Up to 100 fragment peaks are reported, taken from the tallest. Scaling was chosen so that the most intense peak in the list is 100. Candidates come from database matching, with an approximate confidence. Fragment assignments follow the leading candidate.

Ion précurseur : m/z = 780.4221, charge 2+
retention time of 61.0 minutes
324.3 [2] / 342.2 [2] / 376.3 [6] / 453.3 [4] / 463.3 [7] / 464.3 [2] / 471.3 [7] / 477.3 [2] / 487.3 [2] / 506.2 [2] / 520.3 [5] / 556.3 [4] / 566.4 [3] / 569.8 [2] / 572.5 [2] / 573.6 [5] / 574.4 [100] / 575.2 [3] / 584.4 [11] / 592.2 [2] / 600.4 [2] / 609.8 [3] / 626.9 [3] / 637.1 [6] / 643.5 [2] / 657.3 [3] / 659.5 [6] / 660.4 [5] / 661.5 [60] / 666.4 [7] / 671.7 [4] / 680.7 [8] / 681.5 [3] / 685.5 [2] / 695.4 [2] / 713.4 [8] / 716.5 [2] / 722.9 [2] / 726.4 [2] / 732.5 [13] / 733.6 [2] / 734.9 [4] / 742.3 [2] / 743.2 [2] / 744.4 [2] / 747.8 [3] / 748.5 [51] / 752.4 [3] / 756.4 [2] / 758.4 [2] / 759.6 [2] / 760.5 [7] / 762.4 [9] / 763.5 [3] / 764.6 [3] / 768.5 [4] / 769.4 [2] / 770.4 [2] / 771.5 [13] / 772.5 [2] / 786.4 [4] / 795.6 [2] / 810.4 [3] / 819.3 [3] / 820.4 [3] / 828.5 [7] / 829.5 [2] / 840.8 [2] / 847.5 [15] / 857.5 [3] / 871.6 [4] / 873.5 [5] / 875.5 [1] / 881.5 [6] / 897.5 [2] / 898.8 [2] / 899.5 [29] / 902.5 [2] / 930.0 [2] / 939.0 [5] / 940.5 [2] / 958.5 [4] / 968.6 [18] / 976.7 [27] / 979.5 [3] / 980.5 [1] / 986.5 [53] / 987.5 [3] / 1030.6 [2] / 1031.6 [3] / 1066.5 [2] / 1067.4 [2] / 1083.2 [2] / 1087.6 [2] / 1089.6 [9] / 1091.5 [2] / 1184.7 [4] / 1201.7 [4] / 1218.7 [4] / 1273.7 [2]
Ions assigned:
  376.3 y1
  477.3 y2
  574.4 y3
  661.5 y4
  732.5 y5
  847.5 y6
  976.7 y7
  1089.6 y8
  1218.7 y9
  666.4 y10++
  471.3 b4
  584.4 b5
  713.4 b6
  828.5 b7
  899.5 b8
  986.5 b9
  1184.7 b11
  1201.7 y9-NH3
  453.3 b4-H2O
  566.4 b5-H2O
  695.4 b6-H2O
  810.4 b7-H2O
  881.5 b8-H2O
  968.6 b9-H2O
  771.5 p-H2O++
  575.2 y3 M+1
  733.6 y5 M+1
  987.5 b9 M+1
Peptide: EVIEIEDASPTK[+229.1629] 0.99
PTMs: a TMT 6/10/11-plex tag on K12
Formula: C65[13C]4H115N14[15N]O25
Calculated mass: 1558.8293 Da
Intensity explained: 62%
From protein: Transcriptional regulator ATRX (ATRX, P46100)
Protein positions: 1519-1530
Protein's organism: Homo sapiens
Observed mass: 1558.830 Da

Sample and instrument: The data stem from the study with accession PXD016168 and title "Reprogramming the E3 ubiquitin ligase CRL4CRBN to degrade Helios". Species of origin: Homo sapiens. Recorded for this sample: run type: fraction series; strain: Jurkat; material: cells; health: T-cell acute lymphoblastic leukemia cell line; time: 4 hours; tmt channels: vehicle (DMSO) x3, ALV1 1 µM, ALV2 1 µM; fraction: 23. Proteolysis was carried out with trypsin. MS/MS on Orbitrap Fusion Lumos, fragmentation by CID. Fragments were measured at unit resolution, so match them within 0.5 m/z.